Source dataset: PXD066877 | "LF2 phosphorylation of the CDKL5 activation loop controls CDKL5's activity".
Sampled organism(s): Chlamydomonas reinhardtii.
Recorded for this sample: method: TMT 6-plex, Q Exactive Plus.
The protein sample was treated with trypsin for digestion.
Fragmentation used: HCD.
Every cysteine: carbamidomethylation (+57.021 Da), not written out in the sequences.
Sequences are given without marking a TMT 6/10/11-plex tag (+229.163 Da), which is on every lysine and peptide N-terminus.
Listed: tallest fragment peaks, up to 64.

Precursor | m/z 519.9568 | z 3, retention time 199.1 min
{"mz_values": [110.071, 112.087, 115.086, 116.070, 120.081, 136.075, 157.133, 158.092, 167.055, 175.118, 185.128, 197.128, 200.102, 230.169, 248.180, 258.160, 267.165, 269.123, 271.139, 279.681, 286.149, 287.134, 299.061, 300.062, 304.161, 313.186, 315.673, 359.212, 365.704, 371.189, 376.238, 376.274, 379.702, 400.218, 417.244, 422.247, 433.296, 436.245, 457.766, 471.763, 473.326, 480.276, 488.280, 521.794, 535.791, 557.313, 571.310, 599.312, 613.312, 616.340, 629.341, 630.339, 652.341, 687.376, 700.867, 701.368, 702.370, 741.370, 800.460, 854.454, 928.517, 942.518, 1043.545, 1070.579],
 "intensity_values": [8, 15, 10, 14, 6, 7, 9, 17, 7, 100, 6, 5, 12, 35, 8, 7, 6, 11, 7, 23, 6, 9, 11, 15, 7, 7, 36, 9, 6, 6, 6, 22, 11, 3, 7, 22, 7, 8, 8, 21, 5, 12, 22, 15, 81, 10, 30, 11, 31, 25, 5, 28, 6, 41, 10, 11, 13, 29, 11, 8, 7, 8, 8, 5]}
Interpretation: ERDQLAQALER
Estimated probability: 0.99
Lower-ranked matches: none
Chemical formula: C62[13C]4H113N20[15N]O22; Calculated monoisotopic mass: 1556.8474 Da; Mass error: +0.8 ppm; Matched intensity: 70%; Measured neutral mass: 1556.849 Da; Order not fixed by the main ion series: none
Labelled peaks: 112.09 (imm R-NH3), 157.13 (internal LA-CO), 158.09 (y1-NH3), 175.12 (y1), 185.13 (internal LA), 200.10 (internal AQ), 230.17 (intact tag), 258.16 (b2++), 271.14 (internal AQA), 286.15 (y2-H2O), 287.13 (y2-NH3), 304.16 (y2), 313.19 (internal QLA), 315.67 (b3++), 359.21 (b1), 371.19 (b4-NH3++), 379.70 (b4++), 400.22 (y3-NH3), 417.24 (y3), 436.25 (b5++), 471.76 (b6++), 488.28 (y4), 535.79 (b7++), 571.31 (b8++), 599.31 (y5-NH3), 613.31 (b3-NH3), 616.34 (y5), 630.34 (b3), 687.38 (y6), 741.37 (b4-NH3), 800.46 (y7), 854.45 (b5-NH3), 928.52 (y8), 942.52 (b6), 1043.55 (y9), 1070.58 (b7)